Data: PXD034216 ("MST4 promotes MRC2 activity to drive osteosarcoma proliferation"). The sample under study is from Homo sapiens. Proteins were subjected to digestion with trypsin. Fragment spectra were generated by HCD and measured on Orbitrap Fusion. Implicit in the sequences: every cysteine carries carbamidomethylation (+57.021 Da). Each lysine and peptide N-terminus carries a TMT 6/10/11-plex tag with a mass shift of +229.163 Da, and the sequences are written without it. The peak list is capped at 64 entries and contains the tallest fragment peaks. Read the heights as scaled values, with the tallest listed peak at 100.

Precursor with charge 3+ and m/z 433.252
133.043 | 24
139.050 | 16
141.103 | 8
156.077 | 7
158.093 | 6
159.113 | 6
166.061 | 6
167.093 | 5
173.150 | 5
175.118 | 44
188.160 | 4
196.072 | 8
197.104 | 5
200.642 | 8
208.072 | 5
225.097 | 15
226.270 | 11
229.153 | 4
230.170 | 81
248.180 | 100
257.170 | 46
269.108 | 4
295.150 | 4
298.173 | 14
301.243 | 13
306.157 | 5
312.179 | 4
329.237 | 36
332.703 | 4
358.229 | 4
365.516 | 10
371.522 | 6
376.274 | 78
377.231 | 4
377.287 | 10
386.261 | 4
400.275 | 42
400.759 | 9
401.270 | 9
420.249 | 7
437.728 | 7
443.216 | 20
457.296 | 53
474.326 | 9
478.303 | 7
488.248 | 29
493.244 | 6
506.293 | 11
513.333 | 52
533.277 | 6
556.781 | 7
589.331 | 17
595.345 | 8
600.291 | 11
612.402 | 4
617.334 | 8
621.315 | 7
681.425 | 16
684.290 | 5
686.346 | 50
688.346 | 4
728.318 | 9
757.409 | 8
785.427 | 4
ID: VAGCS(-18.01)VHK
Match confidence: 90%
Other candidates: none found
Modifications: dehydration on S5
Molecular formula: C51[13C]8H98N14[15N]2O14S
Calculated mass: 1296.7378 Da
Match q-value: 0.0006
Protein match: RNA-binding protein Raly (RALY, Q9UKM9)
Protein positions: 48-55
Observed mass: 1296.734 Da
Order not shown by the fragments: none
Peak identities: 376.274 = y1; 513.333 = y2; 257.170 = y2^2+; 612.402 = y3; 681.425 = y4; 329.237 = b1; 400.275 = b2; 457.296 = b3; 686.346 = b5; 332.703 = y4-NH3^2+; 301.243 = a1; 306.157 = internal S(-18.01)VH; 133.043 = imm. C(cam); 230.170 = cleaved tag